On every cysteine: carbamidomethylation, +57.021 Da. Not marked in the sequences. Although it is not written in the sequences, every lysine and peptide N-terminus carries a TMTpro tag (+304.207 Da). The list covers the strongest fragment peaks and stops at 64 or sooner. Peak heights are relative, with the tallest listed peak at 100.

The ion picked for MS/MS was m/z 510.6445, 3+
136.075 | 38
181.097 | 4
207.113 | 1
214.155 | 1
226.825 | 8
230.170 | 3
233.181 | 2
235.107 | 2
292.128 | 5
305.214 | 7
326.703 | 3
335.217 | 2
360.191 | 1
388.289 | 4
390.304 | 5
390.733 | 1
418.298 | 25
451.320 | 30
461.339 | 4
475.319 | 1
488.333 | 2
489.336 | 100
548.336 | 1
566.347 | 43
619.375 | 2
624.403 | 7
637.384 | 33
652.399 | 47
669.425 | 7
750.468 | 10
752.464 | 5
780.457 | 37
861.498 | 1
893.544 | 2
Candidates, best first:
* LAYQLADK | 99%
Elemental formula: C58[13C]14H118N12[15N]4O19
Calculated mass: 1528.9110 Da
Precursor mass error: +0.4 ppm
Neutral mass: 1528.912 Da
What each peak is:
b2: 489.336
b3: 652.399
y2: 566.347
imm Y: 136.075
b4: 780.457
y3: 637.384
y1: 451.320
b1: 418.298
y4: 750.468
a3: 624.403
cleaved tag: 305.214
a4: 752.464
a1: 390.304
internal YQ: 292.128
a2: 461.339
y3-H2O: 619.375
b5: 893.544
internal AY: 235.107
y2-H2O: 548.336
y5-NH3: 861.498
internal AY-CO: 207.113

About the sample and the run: enzyme=trypsin. The mass spectrometer was Orbitrap Fusion Lumos.